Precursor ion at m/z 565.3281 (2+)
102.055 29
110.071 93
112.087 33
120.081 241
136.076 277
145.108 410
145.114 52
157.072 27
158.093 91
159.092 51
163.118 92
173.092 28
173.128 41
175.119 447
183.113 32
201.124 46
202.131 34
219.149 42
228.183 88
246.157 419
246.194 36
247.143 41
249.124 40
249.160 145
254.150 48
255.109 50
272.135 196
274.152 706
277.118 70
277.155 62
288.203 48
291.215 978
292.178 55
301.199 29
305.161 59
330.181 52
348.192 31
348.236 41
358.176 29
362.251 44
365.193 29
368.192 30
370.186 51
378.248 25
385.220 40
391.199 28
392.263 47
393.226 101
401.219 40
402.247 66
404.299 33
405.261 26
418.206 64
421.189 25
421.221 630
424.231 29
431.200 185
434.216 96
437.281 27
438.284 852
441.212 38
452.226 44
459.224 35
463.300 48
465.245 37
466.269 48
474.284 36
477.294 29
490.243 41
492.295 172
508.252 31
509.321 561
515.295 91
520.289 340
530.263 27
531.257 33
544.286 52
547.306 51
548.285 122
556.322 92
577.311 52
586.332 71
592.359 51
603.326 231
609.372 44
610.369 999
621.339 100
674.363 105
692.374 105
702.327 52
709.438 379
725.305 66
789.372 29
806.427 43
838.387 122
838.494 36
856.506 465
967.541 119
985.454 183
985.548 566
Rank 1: (itraq4)-EFVTAFK(itraq4)
Confidence in the match: secure
PTMs: an iTRAQ 4-plex tag on the N-terminus and an iTRAQ 4-plex tag on K7
Error: -0.6 ppm
Explained intensity: 62%
Bonds covered: 6 of 6
Species: Mus musculus
Peak annotations: y4 610.369, y1 291.215, y2 438.284, b1 274.152, b2 421.221, y3 509.321, y6 856.506, a1 246.157, whole tag 145.108, y5 709.438, b3 520.289, Imm-F 120.081, b4-H2O 603.326, a3 492.295, b5-H2O 674.363, b5 692.374, a2 393.226, b4 621.339, precursor-H2O 2+ 556.322, int FVT-H2O 330.181, y4-H2O 592.359, int VT 201.124, int FV-CO 219.149, int VT-CO 173.128, int FV 247.143, y6-H2O 838.494, int VT-H2O 183.113, int FVT 348.192, Imm-E 102.055, int TA 173.092

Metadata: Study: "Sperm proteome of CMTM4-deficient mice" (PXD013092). The origin of the sample is Mus musculus. Sample conditions: material: sperm; itraq mix: Cmtm4 knockout and wild type. Protease for the digest: trypsin. Run on Q Exactive.